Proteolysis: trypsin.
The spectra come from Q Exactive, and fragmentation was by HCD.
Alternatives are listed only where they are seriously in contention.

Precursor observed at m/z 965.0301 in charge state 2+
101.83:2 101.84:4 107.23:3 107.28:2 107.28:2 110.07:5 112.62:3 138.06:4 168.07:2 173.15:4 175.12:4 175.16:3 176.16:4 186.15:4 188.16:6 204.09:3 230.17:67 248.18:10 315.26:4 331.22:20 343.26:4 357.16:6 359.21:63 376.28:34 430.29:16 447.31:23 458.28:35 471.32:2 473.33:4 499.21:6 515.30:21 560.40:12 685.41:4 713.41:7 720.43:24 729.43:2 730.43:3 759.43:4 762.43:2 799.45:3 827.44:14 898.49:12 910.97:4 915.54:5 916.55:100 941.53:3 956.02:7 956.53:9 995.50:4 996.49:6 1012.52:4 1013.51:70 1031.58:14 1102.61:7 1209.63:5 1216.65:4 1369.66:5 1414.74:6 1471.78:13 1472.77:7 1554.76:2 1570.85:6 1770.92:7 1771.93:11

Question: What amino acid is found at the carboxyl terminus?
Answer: That is lysine (K).

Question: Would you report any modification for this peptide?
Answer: Yes, it bears a TMT 6/10/11-plex tag on the N-terminus, carbamidomethylation on C11 and a TMT 6/10/11-plex tag on K14.

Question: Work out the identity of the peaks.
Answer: y1 376.28 | y2 447.31 | y3 560.40 | y4 720.43 | y6 916.55 | y7 1031.58 | y8 1102.61 | y9 1216.65 | y12 1471.78 | y13 1570.85 | b1 359.21 | b2 458.28 | b3 515.30 | b5 713.41 | b6 827.44 | b7 898.49 | b8 1013.51 | b10 1209.63 | b11 1369.66 | b8-H2O 995.50 | b8-NH3 996.49 | a1 331.22 | a2 430.29 | a5 685.41 | a6 799.45 | precursor-H2O^2 956.02 | precursor-NH3^2 956.53 | PVC(+57.02) internal 357.16 | PTNAD internal 499.21 | whole tag 230.17

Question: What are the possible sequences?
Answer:
  (+229.16)-EVGPTNADPVC(+57.02)LAK(+229.16): almost certain

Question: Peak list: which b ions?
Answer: b1, b2, b3, b5, b6, b7, b8, b10 and b11.

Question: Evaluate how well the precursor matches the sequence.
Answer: Error +0.7 ppm vs. calculated m/z 965.0294.

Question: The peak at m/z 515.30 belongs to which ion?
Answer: m/z 515.30 is b3: the first 3 residues (EVG), charge 1+.